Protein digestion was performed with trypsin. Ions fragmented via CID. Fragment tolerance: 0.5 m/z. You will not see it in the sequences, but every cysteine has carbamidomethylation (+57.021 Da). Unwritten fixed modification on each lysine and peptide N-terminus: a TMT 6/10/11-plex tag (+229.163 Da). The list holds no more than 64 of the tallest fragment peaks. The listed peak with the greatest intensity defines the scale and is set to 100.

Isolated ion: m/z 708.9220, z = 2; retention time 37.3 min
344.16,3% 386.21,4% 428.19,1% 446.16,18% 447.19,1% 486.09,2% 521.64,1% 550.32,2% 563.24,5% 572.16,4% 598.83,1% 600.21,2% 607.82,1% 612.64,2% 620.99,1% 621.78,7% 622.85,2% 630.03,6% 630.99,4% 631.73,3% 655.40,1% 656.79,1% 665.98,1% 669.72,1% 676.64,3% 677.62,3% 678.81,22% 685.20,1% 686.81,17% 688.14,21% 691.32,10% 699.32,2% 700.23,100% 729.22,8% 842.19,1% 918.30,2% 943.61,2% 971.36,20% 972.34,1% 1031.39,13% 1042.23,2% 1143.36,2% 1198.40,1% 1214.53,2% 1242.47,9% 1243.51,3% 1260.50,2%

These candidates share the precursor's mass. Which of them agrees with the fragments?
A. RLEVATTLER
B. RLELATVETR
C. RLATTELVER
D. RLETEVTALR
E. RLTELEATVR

Pick E, RLTELEATVR. b and y ion matches: 5 for A, 6 for B, 5 for C, 7 for D and 16 for E.

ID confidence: 0.99
What each peak is: {"688.14": "y6", "971.36": "b6", "446.16": "y4", "1031.39": "y9", "1242.47": "b9", "729.22": "b4", "621.78": "b9 2+", "386.21": "b1", "572.16": "a3", "1243.51": "b9 isotope", "1143.36": "b8", "486.09": "b6 2+", "972.34": "b6 isotope", "447.19": "y4 isotope"}